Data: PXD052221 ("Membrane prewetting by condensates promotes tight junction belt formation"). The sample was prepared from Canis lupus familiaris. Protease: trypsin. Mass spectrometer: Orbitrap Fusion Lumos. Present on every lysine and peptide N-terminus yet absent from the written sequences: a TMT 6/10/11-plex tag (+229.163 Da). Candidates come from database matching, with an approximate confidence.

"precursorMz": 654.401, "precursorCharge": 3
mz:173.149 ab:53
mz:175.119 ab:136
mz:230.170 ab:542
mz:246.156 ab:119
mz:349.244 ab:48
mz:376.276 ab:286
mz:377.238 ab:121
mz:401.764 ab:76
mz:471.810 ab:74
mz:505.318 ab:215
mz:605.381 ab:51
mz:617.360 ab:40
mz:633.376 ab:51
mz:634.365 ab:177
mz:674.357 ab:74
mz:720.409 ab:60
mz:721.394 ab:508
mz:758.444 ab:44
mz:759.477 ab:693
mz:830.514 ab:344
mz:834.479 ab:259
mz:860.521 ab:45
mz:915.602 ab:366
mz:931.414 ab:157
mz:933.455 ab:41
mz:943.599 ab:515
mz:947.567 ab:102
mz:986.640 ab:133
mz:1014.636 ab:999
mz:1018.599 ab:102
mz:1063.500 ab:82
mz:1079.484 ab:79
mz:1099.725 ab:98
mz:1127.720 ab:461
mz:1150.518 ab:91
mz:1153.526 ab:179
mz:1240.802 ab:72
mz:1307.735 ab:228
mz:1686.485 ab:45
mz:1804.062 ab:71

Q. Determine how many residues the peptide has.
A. 12 residues long.

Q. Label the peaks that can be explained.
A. y(1) = 376.276; y(2) = 505.318; y(3) = 634.365; y(4) = 721.394; y(5) = 834.479; y(6) = 947.567; y(7) = 1018.599; b(3) = 759.477; b(4) = 830.514; b(5) = 943.599; b(6) = 1014.636; b(7) = 1127.720; b(8) = 1240.802; a(5) = 915.602; a(6) = 986.640; a(7) = 1099.725; intact tag = 230.170

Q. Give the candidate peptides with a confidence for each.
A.
- KGDAIALLSEEK (confidence 99%)

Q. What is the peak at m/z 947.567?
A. m/z 947.567 is due to y(6), that is, the last 6 residues (LLSEEK), charge 1+.

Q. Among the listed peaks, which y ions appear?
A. y1, y2, y3, y4, y5, y6 and y7.

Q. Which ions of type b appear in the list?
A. b3, b4, b5, b6, b7 and b8.

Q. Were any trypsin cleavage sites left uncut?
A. 1 altogether: after K1.